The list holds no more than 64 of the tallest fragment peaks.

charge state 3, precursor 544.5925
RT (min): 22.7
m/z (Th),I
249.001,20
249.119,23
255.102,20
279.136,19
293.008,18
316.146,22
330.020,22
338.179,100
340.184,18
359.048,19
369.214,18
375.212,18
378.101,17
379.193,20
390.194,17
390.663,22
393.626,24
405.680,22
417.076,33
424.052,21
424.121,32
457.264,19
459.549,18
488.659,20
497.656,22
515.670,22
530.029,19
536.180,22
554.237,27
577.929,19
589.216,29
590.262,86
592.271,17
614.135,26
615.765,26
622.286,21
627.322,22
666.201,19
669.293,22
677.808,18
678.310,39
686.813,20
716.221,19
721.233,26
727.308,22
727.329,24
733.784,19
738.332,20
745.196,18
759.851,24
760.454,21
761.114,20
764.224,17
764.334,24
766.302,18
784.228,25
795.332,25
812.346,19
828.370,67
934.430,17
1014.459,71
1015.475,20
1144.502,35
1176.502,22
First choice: LFEVESVTHHDYR (0.99)
Modifications: none
Molecular formula: C73H106N20O23
Calculated mass: 1630.7740 Da
Explained intensity: 28%
Bond coverage: 7 of 12
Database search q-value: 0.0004
Labelled peaks: {"VES internal": 316.146, "y2": 338.179, "b3": 390.194, "y6-H2O++": 405.680, "y4": 590.262, "y11-NH3++": 677.808, "y5": 727.329, "y12++": 759.851, "y6": 828.370, "y8": 1014.459}

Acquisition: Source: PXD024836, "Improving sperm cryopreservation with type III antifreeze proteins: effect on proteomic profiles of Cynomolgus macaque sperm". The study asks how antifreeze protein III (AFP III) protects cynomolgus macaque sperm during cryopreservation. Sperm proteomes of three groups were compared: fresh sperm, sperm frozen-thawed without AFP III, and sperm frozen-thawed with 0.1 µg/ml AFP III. The sample: organism: Macaca fascicularis; material: sperm. Protease used: trypsin. The mass spectrometer was timsTOF Pro.